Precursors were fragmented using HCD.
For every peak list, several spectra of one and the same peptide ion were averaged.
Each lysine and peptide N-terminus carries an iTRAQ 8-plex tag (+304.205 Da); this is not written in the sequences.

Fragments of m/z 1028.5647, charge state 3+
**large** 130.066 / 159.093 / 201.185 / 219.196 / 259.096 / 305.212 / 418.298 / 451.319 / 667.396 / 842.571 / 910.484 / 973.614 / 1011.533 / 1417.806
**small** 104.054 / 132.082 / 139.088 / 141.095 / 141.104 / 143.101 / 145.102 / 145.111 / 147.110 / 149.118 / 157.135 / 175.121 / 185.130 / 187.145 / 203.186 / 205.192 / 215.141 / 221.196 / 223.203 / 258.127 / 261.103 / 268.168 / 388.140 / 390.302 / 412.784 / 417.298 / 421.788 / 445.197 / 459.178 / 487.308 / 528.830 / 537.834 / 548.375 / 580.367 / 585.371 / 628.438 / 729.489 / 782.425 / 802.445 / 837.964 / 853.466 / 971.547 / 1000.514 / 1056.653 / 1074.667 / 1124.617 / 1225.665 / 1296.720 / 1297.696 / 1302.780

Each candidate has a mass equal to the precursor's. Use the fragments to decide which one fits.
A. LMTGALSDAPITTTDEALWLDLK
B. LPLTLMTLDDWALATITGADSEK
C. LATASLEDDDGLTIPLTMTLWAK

B. Looking at matched b and y ions, we get 2 for A, 18 for B and 2 for C.

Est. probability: 99%
Assigned peaks: 104.054 -> immonium M | 157.135 -> AL-CO internal | 159.093 -> immonium W | 185.130 -> AL internal | 187.145 -> LT-CO internal | 215.141 -> LT internal | 258.127 -> WA internal | 305.212 -> tag ion | 390.302 -> a1 | 418.298 -> b1 | 445.197 -> TLDD internal | 451.319 -> y1 | 580.367 -> y2 | 628.438 -> b3 | 667.396 -> y3 | 729.489 -> b4 | 782.425 -> y4 | 842.571 -> b5 | 853.466 -> y5 | 910.484 -> y6 | 973.614 -> b6 | 1011.533 -> y7 | 1056.653 -> b7-H2O | 1074.667 -> b7 | 1124.617 -> y8 | 1225.665 -> y9 | 1296.720 -> y10 | 1302.780 -> b9 | 1417.806 -> b10